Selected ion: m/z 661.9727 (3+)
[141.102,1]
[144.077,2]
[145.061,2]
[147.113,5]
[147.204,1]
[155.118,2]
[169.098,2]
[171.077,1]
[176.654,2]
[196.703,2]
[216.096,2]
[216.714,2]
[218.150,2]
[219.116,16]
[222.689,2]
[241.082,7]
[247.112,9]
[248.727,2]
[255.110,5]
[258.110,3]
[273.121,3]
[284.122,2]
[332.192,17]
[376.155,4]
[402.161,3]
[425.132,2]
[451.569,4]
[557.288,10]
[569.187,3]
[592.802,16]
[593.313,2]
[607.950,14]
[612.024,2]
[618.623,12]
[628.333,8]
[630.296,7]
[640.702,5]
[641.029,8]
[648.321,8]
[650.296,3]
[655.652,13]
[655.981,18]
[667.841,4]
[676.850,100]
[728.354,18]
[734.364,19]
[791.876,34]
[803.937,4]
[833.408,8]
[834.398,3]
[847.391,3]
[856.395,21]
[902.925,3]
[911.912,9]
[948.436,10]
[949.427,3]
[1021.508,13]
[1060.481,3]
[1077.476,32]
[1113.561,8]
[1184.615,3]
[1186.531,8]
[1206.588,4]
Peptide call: GSQEDDPAATQRPPSN[Deamidated]GGAK
Probability correct: 99%
Lower-ranked matches: none in contention
PTMs: deamidation on N16; Calculated monoisotopic mass: 1982.8930 Da; Precursor neutral mass: 1982.896 Da; Residues the ladder does not order: G1-S2, T10-R12, P13-N16
Interpreted peaks:
[141.102,1] "internal PA-CO"
[144.077,2] "n/a"
[145.061,2] "b2"
[147.113,5] "y1"
[147.204,1] "n/a"
[155.118,2] "n/a"
[169.098,2] "internal PA"
[171.077,1] "n/a"
[176.654,2] "n/a"
[196.703,2] "n/a"
[216.096,2] "internal SQ"
[216.714,2] "n/a"
[218.150,2] "y2"
[219.116,16] "n/a"
[222.689,2] "n/a"
[241.082,7] "n/a"
[247.112,9] "n/a"
[248.727,2] "n/a"
[255.110,5] "b3-H2O"
[258.110,3] "internal QE"
[273.121,3] "b3"
[284.122,2] "internal DPA"
[332.192,17] "y4"
[376.155,4] "n/a"
[402.161,3] "b4"
[425.132,2] "n/a"
[451.569,4] "n/a"
[557.288,10] "y11 2+"
[569.187,3] "n/a"
[592.802,16] "y12 2+"
[593.313,2] "n/a"
[607.950,14] "n/a"
[612.024,2] "n/a"
[618.623,12] "n/a"
[628.333,8] "y13 2+"
[630.296,7] "n/a"
[640.702,5] "n/a"
[641.029,8] "n/a"
[648.321,8] "n/a"
[650.296,3] "n/a"
[655.652,13] "n/a"
[655.981,18] "precursor-H2O 3+"
[667.841,4] "y14-H2O 2+"
[676.850,100] "y14 2+"
[728.354,18] "y8"
[734.364,19] "y15 2+"
[791.876,34] "y16 2+"
[803.937,4] "n/a"
[833.408,8] "n/a"
[834.398,3] "n/a"
[847.391,3] "y17-H2O 2+"
[856.395,21] "y17 2+"
[902.925,3] "n/a"
[911.912,9] "y18-NH3 2+"
[948.436,10] "n/a"
[949.427,3] "n/a"
[1021.508,13] "n/a"
[1060.481,3] "n/a"
[1077.476,32] "n/a"
[1113.561,8] "y11"
[1184.615,3] "y12"
[1186.531,8] "n/a"
[1206.588,4] "n/a"

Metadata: Organism: Homo sapiens. Recorded for this sample: strain: U2OS; treatment: hydroxyurea; time: 24 h; extract: His10-SUMO-2 conjugate purification (denaturing). Protease: trypsin. MS2 fragmentation method: HCD.